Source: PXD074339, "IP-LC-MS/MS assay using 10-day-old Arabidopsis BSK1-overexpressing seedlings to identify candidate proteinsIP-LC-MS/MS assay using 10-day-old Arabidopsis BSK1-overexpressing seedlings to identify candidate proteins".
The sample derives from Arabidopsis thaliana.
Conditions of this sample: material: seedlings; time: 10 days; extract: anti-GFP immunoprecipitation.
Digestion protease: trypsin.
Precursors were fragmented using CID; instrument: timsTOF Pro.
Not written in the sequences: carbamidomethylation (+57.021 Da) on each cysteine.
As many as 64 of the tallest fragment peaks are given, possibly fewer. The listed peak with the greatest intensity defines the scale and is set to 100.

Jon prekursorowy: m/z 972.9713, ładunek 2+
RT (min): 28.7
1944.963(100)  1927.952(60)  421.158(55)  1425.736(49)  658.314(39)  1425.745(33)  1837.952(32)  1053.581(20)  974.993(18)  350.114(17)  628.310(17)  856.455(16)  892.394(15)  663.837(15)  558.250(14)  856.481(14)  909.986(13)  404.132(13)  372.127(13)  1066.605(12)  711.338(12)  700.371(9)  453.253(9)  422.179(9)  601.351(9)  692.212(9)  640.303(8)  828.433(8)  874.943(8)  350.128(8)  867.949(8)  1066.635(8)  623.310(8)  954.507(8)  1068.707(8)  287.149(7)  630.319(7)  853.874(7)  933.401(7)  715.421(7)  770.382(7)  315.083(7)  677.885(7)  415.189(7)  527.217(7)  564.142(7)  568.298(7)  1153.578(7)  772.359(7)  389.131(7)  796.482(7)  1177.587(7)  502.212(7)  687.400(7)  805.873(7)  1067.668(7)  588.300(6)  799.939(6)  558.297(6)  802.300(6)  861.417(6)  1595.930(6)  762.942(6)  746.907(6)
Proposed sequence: VAEN[Deamidated]GSVAKPVTGDVVANGC
How sure: 85%
Runners-up: something unlisted [15%]
Mods: deamidation on N4 | Elemental formula: C80H133N23O31S | Theoretical neutral mass: 1943.9259 Da | Mass error: +1.1 ppm | Share of listed intensity explained: 42% | Backbone bonds with an ion: 8 of 19 | Neutral mass: 1943.928 Da | Stretches of unproven order: V1-N4, G5-V7, A8-P10, T12-D14, N18-C20
Fragment matches:
350.114  y3
421.158  y4
892.394  y9
415.189  b4
658.314  b7
954.507  b10
1053.581  b11
663.837  b14 2+
1425.736  b15
404.132  y4-NH3
640.303  b7-H2O
711.338  b8-H2O
874.943  b19-H2O 2+
630.319  a7
1944.963  prec